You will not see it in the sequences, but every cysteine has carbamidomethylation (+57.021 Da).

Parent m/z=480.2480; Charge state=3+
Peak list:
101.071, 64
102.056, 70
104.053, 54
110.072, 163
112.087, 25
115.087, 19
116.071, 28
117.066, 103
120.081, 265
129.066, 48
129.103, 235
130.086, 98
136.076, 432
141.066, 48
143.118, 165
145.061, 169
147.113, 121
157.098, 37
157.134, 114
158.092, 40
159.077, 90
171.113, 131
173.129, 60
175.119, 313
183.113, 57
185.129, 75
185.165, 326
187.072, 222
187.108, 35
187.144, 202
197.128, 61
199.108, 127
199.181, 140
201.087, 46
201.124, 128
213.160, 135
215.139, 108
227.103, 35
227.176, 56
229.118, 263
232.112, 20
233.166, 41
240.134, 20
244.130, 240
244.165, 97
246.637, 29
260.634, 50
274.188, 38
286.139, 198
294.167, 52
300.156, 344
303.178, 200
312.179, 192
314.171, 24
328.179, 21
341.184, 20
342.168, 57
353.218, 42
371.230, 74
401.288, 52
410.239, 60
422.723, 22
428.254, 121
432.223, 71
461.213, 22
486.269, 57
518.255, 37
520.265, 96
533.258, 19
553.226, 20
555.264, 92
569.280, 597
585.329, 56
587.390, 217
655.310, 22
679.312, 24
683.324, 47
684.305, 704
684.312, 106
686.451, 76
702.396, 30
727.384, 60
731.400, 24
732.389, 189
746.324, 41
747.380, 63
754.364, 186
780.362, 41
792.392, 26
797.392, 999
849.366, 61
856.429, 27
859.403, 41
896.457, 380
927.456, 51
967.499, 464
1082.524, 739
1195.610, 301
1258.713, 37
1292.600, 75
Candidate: SGVIDAVIDHEQR, probability 99%
Elemental formula: C60H99N19O22
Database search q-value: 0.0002
Source protein: 26S proteasome regulatory subunit RPN3 (Tb11.18.0013, Q386U6)
Residues: 241-253
Neutral mass: 1437.722 Da
Residues the ladder does not order: S1-G2
Assigned peaks:
  797.39 y(6)
  1082.52 y(9)
  684.31 y(5)
  569.28 y(4)
  967.50 y(8)
  896.46 y(7)
  300.16 internal-IDA
  185.17 internal-VI-CO
  175.12 y(1)
  1195.61 y(10)
  229.12 internal-ID
  244.13 b(3)
  129.10 internal-GV-CO
  187.07 internal-DA
  303.18 y(2)
  286.14 internal-DAV
  145.06 b(2)
  143.12 internal-AV-CO
  110.07 immonium H
  213.16 internal-VI
  171.11 internal-AV
  201.12 internal-ID-CO
  117.07 a(2)
  159.08 internal-DA-CO
  432.22 y(3)
  102.06 immonium E
  101.07 immonium Q
  780.36 y(6)-NH3
  158.09 y(1)-NH3
  157.10 internal-GV
  112.09 immonium R-NH3
  533.26 y(9)-NH3++

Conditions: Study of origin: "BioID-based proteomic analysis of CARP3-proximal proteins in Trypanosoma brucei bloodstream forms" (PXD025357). Organism: Trypanosoma brucei. Experimental condition: material: cells; time: bloodstream form. Cleavage enzyme: trypsin. MS instrument: Q Exactive. Fragment peaks have been charge-reduced to 1+ wherever their charge could be determined.